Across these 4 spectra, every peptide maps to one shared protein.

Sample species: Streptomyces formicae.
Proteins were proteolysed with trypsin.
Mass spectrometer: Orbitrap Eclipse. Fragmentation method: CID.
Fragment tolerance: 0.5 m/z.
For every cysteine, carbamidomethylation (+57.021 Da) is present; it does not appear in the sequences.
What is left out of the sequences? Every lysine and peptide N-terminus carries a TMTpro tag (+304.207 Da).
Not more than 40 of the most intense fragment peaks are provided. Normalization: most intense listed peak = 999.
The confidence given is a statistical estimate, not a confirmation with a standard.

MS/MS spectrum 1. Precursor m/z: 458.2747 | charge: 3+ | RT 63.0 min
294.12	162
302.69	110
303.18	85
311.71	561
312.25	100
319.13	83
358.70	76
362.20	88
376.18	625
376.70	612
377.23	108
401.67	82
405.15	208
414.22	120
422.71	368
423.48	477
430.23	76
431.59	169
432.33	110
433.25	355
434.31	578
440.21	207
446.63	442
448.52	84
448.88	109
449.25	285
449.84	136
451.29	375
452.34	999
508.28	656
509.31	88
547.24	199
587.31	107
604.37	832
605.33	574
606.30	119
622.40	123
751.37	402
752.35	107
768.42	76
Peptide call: ELGFNGK
Estimated probability: 99%
Explained peaks: 311.71 = y3++; 376.18 = b4++; 414.22 = y5++; 433.25 = b5++ or y1-H2O+; 434.31 = b1+; 451.29 = y1+; 452.34 = parent-H2O+++; 508.28 = y2+; 509.31 = y2+ isotope; 547.24 = b2+; 604.37 = b3+; 622.40 = y3+; 751.37 = b4+; 752.35 = b4+ isotope

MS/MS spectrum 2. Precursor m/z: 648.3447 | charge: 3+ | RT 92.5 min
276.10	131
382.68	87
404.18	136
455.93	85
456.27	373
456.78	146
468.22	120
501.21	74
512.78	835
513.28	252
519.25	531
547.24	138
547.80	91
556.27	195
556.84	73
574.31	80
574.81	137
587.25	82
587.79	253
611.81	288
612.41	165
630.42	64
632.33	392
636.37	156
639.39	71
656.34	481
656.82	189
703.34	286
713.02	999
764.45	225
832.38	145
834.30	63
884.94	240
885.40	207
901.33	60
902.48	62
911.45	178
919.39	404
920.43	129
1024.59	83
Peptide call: YPAQFISEAIDQTR
Estimated probability: 99%
Explained peaks: 276.10 = y2+; 382.68 = b4++; 404.18 = y3+; 456.27 = b5++; 468.22 = b1+; 501.21 = y4-H2O+; 512.78 = b6++; 519.25 = y4+; 547.24 = b2-H2O+ or b7-H2O++; 556.27 = b7++; 611.81 = b8-H2O++; 632.33 = y5+; 636.37 = b3+; 656.34 = b9++; 703.34 = y6+; 713.02 = b10++; 764.45 = b4+; 832.38 = y7+; 834.30 = b12++; 884.94 = b13++; 901.33 = y8-H2O+; 902.48 = y8-NH3+; 911.45 = b5+; 919.39 = y8+; 920.43 = y8+ isotope; 1024.59 = b6+

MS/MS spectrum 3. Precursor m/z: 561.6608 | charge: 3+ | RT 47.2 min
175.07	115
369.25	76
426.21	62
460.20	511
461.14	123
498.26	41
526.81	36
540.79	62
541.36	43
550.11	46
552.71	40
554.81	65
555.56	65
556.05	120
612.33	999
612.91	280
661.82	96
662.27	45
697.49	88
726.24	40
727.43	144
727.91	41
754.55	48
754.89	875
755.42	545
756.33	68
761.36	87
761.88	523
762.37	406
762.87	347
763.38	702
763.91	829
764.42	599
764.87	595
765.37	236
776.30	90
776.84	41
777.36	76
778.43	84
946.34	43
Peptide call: KNSGLDVADR
Estimated probability: 99%
Explained peaks: 175.07 = y1+; 369.25 = b1++; 426.21 = b2++; 460.20 = y4+; 461.14 = y4+ isotope; 498.26 = b4++; 554.81 = b5++; 556.05 = parent-H2O+++; 612.33 = b6++; 661.82 = b7++; 697.49 = b8++; 727.43 = y7-H2O+; 754.89 = b9++; 946.34 = y9+

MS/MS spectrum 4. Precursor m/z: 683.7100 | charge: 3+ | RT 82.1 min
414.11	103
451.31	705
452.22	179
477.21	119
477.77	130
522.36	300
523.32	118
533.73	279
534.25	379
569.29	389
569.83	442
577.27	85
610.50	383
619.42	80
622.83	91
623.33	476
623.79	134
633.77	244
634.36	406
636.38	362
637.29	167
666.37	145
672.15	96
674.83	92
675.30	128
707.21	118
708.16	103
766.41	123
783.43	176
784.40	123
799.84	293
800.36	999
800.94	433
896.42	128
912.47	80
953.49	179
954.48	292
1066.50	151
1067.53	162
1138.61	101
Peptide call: DIEAYGIAEFNAK
Estimated probability: 99%
Explained peaks: 451.31 = y1+; 452.22 = y1+ isotope; 477.21 = b6++; 522.36 = y2+; 523.32 = y2+ isotope; 534.25 = b7++; 569.29 = b8++; 577.27 = y8++; 633.77 = b9++; 634.36 = a3+; 636.38 = y3+; 637.29 = y3+ isotope; 707.21 = b10++; 766.41 = y4-NH3+; 783.43 = y4+; 800.36 = b12++; 896.42 = b5+; 912.47 = y5+; 953.49 = b6+; 1066.50 = b7+

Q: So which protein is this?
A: Isoleucine--tRNA ligase (ileS, A0ABY3WPJ7).

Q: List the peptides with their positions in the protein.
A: ELGFNGK (106-112), DIEAYGIAEFNAK (114-126), YPAQFISEAIDQTR (553-566), KNSGLDVADR (986-995).

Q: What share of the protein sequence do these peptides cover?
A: They cover 44 of 1054 residues (4%).